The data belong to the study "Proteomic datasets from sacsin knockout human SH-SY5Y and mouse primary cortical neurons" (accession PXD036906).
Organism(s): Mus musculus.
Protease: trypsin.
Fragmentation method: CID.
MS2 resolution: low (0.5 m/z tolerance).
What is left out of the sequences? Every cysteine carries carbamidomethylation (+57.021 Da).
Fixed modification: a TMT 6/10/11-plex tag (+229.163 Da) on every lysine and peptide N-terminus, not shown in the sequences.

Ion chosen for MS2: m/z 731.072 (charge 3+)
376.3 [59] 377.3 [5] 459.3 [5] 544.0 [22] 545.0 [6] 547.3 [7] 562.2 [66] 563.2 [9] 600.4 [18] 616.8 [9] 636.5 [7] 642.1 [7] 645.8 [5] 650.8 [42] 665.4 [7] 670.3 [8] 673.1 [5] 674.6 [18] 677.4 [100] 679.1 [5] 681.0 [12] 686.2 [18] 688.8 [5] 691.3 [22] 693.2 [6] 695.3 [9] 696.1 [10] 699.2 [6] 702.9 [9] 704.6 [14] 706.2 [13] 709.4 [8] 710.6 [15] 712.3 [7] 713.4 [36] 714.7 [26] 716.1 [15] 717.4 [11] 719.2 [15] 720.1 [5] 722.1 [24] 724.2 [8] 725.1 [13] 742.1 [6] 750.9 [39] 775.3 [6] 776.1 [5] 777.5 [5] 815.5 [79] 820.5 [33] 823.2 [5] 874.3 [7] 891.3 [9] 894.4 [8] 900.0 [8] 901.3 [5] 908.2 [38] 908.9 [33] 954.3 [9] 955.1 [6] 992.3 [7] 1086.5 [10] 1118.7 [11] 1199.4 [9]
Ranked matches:
1. NTVSVNLELTAEEWK, 99%
Mods: only the fixed ones
Elemental formula: C92[13C]8H161N21[15N]2O31
Backbone bonds with an ion: 8 of 14
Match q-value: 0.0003
Order not shown by the fragments: N1-N6, L7-E8
Interpreted peaks:
376.3 [59][y1] 377.3 [5][y1 13C] 459.3 [5][n/a] 544.0 [22][b8++ or b3] 545.0 [6][n/a] 547.3 [7][n/a] 562.2 [66][y2] 563.2 [9][y2 13C] 600.4 [18][b9++] 616.8 [9][n/a] 636.5 [7][n/a] 642.1 [7][n/a] 645.8 [5][n/a] 650.8 [42][b10++] 665.4 [7][n/a] 670.3 [8][n/a] 673.1 [5][n/a] 674.6 [18][y9++] 677.4 [100][b11-H2O++] 679.1 [5][n/a] 681.0 [12][n/a] 686.2 [18][b11++] 688.8 [5][n/a] 691.3 [22][y3] 693.2 [6][n/a] 695.3 [9][n/a] 696.1 [10][n/a] 699.2 [6][n/a] 702.9 [9][n/a] 704.6 [14][n/a] 706.2 [13][n/a] 709.4 [8][n/a] 710.6 [15][n/a] 712.3 [7][b5-H2O] 713.4 [36][b5-NH3] 714.7 [26][n/a] 716.1 [15][n/a] 717.4 [11][n/a] 719.2 [15][n/a] 720.1 [5][n/a] 722.1 [24][n/a] 724.2 [8][n/a] 725.1 [13][precursor-H2O+++] 742.1 [6][n/a] 750.9 [39][b12++] 775.3 [6][n/a] 776.1 [5][n/a] 777.5 [5][n/a] 815.5 [79][b13++] 820.5 [33][y4] 823.2 [5][n/a] 874.3 [7][n/a] 891.3 [9][y5] 894.4 [8][n/a] 900.0 [8][n/a] 901.3 [5][n/a] 908.2 [38][b14++] 908.9 [33][n/a] 954.3 [9][n/a] 955.1 [6][n/a] 992.3 [7][y6] 1086.5 [10][b8] 1118.7 [11][n/a] 1199.4 [9][b9]